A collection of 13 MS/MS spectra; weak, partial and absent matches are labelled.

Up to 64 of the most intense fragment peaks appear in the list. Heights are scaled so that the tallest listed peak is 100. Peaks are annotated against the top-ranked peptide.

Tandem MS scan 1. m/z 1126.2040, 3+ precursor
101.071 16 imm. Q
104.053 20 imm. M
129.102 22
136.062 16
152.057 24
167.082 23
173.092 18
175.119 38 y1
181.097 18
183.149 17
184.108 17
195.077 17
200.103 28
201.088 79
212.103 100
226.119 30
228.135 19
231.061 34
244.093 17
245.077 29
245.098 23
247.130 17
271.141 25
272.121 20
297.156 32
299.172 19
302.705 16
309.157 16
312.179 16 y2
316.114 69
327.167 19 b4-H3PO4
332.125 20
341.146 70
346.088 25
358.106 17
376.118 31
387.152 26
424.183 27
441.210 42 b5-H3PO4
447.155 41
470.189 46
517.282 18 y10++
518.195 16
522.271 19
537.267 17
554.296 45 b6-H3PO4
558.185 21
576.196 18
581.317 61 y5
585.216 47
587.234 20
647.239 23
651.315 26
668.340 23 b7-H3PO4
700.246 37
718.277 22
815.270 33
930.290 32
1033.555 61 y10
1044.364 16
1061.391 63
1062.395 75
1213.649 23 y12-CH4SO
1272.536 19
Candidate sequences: {"S[+79.9663]GSLNINPNPAGPGAAPTMIASPM[+15.9949]PGGQLPATHR at M+1": "35%", "SGSLNINPNPAGPGAAPTMIAS[+79.9663]PM[+15.9949]PGGQLPATHR at M+1": "15%", "SGS[+79.9663]LNINPNPAGPGAAPTMIASPM[+15.9949]PGGQLPATHR at M+1": "5%"}
Localization is not certain.

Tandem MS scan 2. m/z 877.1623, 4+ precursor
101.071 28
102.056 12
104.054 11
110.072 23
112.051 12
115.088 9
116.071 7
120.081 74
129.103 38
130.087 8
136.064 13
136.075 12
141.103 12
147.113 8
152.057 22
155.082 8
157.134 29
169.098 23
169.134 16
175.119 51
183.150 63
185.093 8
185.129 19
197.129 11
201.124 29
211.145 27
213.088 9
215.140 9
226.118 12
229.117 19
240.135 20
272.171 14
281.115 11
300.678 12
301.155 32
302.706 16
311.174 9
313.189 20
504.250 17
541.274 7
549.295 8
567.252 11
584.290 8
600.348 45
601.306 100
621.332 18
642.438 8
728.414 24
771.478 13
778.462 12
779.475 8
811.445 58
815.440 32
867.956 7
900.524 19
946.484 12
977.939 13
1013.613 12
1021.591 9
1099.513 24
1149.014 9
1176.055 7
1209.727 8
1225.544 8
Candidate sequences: no peptide assigned

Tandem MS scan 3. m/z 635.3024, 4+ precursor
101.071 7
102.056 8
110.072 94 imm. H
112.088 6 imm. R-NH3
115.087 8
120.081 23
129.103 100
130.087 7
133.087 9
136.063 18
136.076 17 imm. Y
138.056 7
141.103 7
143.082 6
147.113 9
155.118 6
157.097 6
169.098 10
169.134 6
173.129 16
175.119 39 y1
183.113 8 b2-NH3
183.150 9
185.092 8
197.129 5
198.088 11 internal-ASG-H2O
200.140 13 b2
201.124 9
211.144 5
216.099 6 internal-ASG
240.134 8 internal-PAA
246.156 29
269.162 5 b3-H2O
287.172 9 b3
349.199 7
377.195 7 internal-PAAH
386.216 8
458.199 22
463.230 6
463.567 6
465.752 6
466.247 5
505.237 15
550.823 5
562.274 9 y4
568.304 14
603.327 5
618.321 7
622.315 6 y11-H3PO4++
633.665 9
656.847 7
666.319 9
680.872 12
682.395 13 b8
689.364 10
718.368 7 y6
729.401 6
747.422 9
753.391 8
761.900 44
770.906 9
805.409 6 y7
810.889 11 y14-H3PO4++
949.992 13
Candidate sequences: {"KASGVPAAHPLS[+79.9663]RVNS[+79.9663]SGVSHYR at M+1": "60%", "KASGVPAAHPLS[+79.9663]RVNSS[+79.9663]GVSHYR at M+1": "15%", "KASGVPAAHPLSRVNS[+79.9663]S[+79.9663]GVSHYR at M+1": "10%"}
Localization is not certain.

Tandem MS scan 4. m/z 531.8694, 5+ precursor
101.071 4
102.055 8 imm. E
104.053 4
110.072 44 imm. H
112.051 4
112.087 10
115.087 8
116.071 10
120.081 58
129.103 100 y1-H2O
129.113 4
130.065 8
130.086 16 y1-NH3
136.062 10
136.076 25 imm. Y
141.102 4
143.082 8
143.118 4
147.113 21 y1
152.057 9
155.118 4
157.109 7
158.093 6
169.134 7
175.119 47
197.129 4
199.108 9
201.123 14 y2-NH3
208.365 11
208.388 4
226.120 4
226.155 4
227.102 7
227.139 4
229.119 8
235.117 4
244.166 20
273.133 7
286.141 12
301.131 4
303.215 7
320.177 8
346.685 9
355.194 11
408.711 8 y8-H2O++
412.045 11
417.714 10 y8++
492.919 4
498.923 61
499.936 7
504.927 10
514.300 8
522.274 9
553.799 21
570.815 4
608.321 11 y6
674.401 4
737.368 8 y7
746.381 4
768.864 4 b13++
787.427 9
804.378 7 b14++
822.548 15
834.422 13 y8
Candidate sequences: {"KLTDY[+79.9663]KSSPHVEAAVIPETTSTAK at M+2": "65%", "KLTDYKSS[+79.9663]PHVEAAVIPETTSTAK at M+2": "5%"}
Localization is not certain.

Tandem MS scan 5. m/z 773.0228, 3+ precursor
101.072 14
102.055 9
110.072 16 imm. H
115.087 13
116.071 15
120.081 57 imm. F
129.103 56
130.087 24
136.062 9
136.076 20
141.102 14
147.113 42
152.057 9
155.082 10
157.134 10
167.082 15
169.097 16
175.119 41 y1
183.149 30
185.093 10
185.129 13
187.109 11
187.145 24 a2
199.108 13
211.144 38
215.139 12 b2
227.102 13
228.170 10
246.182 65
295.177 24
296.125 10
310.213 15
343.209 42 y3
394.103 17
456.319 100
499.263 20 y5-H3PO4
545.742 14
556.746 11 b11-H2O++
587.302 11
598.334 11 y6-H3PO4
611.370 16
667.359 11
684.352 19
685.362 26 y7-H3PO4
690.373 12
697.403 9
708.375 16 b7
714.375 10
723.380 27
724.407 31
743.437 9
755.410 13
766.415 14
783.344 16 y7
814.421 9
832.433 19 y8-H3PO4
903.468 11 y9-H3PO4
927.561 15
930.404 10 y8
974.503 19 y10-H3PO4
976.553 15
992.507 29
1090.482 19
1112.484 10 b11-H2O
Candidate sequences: {"TLGPHTTPS[+79.9663]SALAAFSVSS[+79.9663]PAR at M+2": "25%", "TLGPHTTPSS[+79.9663]ALAAFSVSS[+79.9663]PAR at M+2": "25%", "TLGPHTT[+79.9663]PSSALAAFSVSS[+79.9663]PAR at M+2": "10%", "TLGPHTTPS[+79.9663]SALAAFSVS[+79.9663]SPAR at M+2": "10%"}
Localization is not certain.

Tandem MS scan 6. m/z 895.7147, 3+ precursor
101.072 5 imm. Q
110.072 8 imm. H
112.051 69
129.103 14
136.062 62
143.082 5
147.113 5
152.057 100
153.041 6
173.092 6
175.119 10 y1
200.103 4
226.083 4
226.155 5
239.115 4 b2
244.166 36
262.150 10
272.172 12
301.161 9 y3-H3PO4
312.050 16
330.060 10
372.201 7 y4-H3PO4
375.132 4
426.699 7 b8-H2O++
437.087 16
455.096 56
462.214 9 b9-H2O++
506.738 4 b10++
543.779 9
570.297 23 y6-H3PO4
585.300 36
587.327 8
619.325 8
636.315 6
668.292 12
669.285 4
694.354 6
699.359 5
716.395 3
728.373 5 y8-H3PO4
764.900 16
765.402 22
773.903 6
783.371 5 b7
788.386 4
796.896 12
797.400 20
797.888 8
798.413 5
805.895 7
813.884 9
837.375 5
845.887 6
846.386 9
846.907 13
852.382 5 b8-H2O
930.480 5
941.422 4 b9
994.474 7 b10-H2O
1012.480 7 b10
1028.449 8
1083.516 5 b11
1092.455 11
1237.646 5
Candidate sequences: {"HTSISEQSAAAAQDSGSDNGTPTAGS[+79.9663]R at M+2": "40%", "HTSISEQSAAAAQDSGSDNGTPT[+79.9663]AGSR at M+2": "10%"}
Localization is not certain.

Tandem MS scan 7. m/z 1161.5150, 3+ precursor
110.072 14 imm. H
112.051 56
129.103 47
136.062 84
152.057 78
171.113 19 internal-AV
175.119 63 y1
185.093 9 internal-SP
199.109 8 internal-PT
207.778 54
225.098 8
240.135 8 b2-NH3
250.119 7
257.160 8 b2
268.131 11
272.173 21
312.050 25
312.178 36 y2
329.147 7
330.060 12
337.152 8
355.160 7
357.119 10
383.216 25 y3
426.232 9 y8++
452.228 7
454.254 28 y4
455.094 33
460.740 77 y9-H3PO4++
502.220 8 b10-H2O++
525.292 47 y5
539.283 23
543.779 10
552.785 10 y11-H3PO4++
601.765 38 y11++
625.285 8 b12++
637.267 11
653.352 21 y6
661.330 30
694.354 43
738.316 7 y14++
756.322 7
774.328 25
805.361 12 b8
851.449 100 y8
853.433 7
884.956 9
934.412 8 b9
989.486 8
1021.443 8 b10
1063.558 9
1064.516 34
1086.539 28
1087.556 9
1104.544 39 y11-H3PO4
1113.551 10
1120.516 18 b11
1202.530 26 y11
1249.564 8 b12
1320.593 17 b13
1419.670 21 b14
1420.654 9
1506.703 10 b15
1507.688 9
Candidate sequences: {"KQSSTASDESVEAVSPTSSAGGTDPSS[+79.9663]PTQAAAHR at M+1": "90%", "KQSSTASDESVEAVSPTSSAGGTDPS[+79.9663]SPTQAAAHR at M+1": "10%"}
Localization is not certain.

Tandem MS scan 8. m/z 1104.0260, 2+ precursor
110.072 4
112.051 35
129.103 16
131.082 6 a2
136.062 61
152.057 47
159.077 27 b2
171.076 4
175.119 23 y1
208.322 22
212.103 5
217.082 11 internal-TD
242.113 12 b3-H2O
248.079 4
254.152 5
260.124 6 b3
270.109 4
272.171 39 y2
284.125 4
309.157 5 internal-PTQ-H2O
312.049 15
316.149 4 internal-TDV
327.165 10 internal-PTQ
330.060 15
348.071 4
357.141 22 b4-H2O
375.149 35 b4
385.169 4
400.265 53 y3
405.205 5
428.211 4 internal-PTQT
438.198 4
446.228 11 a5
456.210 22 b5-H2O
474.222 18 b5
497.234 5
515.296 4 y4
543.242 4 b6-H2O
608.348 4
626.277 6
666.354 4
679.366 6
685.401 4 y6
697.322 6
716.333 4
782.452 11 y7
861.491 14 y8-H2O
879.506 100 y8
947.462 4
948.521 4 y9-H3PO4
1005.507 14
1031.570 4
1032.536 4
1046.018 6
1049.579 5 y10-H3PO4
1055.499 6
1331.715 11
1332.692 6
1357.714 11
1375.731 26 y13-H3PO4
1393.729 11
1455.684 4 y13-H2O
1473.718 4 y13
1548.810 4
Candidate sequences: {"SATDVSTAPTQTS[+79.9663]PPGLDKPR at M+1": "98%"}

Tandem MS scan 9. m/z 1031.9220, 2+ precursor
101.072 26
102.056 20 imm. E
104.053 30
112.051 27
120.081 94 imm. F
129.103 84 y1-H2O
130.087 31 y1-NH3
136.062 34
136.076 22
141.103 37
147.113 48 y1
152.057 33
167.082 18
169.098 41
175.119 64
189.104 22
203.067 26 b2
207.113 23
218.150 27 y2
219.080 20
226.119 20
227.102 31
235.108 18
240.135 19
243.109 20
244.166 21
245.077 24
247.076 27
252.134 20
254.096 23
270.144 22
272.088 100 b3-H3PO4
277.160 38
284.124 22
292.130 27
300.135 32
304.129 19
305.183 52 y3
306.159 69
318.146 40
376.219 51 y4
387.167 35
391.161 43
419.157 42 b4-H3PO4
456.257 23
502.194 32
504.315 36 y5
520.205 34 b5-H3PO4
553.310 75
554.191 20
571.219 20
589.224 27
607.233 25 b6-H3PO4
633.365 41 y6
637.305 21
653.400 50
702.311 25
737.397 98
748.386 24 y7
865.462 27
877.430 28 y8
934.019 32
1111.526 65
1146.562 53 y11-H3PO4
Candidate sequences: {"SDS[+79.9663]FTSISS[+79.9663]IEDEKASAK at M+1": "30%", "SDSFT[+79.9663]SISS[+79.9663]IEDEKASAK at M+1": "20%", "SDS[+79.9663]FTSIS[+79.9663]SIEDEKASAK at M+1": "15%", "SDSFTS[+79.9663]ISS[+79.9663]IEDEKASAK at M+1": "10%"}
Localization is not certain.

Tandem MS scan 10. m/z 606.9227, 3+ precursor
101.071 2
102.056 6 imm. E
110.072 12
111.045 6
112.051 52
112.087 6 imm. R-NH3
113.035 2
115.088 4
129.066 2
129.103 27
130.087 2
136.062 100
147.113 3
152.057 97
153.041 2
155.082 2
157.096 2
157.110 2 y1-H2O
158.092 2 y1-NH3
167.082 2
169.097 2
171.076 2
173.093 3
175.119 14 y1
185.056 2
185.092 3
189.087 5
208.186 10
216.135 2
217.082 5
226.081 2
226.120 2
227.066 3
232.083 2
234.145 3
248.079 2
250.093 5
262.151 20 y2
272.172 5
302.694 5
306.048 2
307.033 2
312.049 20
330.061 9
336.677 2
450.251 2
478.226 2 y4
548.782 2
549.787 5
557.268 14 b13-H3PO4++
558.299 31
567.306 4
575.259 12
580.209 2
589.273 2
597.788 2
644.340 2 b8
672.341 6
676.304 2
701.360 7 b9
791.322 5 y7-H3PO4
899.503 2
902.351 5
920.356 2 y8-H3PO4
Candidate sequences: {"KAATSGGAGVEDS[+79.9663]ETDSR at M+1": "85%"}

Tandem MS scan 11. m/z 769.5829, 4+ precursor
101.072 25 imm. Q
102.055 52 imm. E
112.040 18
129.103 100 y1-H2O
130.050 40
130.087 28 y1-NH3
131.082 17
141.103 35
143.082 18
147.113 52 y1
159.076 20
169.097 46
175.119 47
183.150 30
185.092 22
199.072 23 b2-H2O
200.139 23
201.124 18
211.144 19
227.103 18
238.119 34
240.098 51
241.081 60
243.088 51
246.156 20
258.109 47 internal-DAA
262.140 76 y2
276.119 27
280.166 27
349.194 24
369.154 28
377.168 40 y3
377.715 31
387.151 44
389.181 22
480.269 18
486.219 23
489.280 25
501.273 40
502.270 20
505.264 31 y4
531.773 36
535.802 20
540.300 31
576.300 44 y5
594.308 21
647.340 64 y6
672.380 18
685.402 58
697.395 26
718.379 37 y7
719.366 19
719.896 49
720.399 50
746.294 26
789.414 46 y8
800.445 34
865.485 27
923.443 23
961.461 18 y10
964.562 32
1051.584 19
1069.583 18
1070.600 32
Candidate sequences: {"SEQVDLT[+79.9663]T[+79.9663]IPISPEGGNTN[+0.9840]GDAAAAKDDK": "25%", "SEQVDLTT[+79.9663]IPIS[+79.9663]PEGGNTNGDAAAAKDDK at M+1": "15%", "S[+79.9663]EQVDLTTIPIS[+79.9663]PEGGNTNGDAAAAKDDK at M+1": "15%", "SEQVDLT[+79.9663]TIPIS[+79.9663]PEGGNTNGDAAAAKDDK at M+1": "15%"}

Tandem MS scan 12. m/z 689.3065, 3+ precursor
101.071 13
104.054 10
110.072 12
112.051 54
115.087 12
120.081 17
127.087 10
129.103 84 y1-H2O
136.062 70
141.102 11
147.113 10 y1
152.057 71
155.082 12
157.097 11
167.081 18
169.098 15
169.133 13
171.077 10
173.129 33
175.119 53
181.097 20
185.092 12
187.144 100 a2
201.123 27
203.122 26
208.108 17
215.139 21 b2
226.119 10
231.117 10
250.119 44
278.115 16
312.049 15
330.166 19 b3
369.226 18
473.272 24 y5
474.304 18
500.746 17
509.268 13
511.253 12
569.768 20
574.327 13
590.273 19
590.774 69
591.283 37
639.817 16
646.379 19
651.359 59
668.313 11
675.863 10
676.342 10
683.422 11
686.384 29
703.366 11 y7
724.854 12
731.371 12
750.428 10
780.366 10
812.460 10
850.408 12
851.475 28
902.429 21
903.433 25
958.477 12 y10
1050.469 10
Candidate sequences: {"TIDLTSAGS[+79.9663]T[+79.9663]PSAETPAGTK at M+1": "15%", "TIDLTS[+79.9663]AGST[+79.9663]PSAETPAGTK at M+1": "10%", "TIDLT[+79.9663]SAGST[+79.9663]PSAETPAGTK at M+1": "10%", "TIDLTSAGST[+79.9663]PS[+79.9663]AETPAGTK at M+1": "5%"}
Localization is not certain.

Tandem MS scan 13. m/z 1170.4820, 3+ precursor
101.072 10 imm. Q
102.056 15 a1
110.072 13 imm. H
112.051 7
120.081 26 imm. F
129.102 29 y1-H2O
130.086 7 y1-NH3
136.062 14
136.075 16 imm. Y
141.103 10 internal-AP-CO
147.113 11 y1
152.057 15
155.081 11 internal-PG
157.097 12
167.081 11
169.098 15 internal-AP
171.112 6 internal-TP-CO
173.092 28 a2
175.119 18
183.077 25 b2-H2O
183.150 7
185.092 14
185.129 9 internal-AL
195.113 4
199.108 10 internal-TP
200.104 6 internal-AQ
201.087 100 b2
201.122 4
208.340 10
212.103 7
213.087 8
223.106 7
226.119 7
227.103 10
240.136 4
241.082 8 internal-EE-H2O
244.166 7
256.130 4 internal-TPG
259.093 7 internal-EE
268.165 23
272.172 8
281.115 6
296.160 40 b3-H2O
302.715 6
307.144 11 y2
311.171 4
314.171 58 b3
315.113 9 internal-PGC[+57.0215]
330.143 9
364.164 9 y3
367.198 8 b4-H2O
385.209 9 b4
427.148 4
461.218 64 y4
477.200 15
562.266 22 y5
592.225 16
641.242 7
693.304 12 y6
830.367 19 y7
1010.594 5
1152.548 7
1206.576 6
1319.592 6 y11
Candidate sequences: {"EALAPS[+79.9663]YEDGESTTEEEAQADNFIHMTPGC[+57.0215]K at M+2": "25%", "EALAPSYEDGES[+79.9663]TTEEEAQADNFIHMTPGC[+57.0215]K at M+2": "25%", "EALAPSYEDGESTT[+79.9663]EEEAQADNFIHMTPGC[+57.0215]K at M+2": "15%", "EALAPSYEDGEST[+79.9663]TEEEAQADNFIHMTPGC[+57.0215]K at M+2": "15%"}
Localization is not certain.

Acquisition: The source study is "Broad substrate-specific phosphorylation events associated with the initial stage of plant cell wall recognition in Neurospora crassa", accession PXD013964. The sample was taken from Neurospora crassa. The proteins were cleaved with trypsin. Tandem mass spectra were obtained on Q Exactive.